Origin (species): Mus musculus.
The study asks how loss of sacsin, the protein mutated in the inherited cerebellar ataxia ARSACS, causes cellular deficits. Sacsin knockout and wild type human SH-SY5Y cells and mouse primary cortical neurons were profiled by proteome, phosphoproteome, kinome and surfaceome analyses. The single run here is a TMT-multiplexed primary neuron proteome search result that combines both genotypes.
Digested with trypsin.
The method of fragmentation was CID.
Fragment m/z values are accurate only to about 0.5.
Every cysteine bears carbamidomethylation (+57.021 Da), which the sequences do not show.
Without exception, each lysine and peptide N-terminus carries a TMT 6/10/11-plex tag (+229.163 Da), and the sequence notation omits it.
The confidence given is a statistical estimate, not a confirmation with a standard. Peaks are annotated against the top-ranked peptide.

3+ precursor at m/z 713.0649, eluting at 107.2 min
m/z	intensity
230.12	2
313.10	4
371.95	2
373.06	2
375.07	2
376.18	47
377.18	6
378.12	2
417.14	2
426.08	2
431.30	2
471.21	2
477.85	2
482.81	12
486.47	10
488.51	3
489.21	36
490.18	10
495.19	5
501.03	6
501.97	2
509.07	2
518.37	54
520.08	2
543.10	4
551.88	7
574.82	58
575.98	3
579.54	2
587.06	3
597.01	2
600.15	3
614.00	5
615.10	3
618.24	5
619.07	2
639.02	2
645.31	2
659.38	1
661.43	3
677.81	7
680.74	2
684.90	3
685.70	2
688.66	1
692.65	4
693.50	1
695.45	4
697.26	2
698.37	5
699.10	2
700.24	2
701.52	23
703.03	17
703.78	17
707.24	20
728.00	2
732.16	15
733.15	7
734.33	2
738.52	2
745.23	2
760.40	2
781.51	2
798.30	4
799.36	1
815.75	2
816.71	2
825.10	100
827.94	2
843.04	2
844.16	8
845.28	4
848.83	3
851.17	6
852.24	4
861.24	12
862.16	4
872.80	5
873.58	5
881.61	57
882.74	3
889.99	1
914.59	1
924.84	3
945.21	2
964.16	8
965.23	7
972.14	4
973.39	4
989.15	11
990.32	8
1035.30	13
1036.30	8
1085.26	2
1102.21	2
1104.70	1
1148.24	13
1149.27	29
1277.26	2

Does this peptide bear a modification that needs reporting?
No, there is none to report.

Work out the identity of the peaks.
376.18: y1 | 377.18: y1+i | 482.81: b6^2 | 489.21: y2 | 490.18: y2+i | 518.37: b7^2 | 574.82: b8^2 | 587.06: y8^2 | 600.15: y3-H2O | 618.24: y3 | 619.07: y3+i | 703.03: b10^2 | 707.24: precursor-H2O^3 | 732.16: y4 | 733.15: y4+i | 825.10: b12^2 | 851.17: b5 | 852.24: b5+i | 861.24: y5 | 862.16: y5+i | 881.61: b13^2 | 964.16: b6 | 989.15: y6 | 990.32: y6+i | 1035.30: b7 | 1036.30: b7+i | 1148.24: b8

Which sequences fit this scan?
EYESIIAIQENELK
Confidence: 99%

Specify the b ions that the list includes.
b5, b6, b7, b8, b10, b12 and b13.

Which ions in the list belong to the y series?
y1, y2, y3, y4, y5, y6 and y8.

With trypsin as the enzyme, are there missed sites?
No.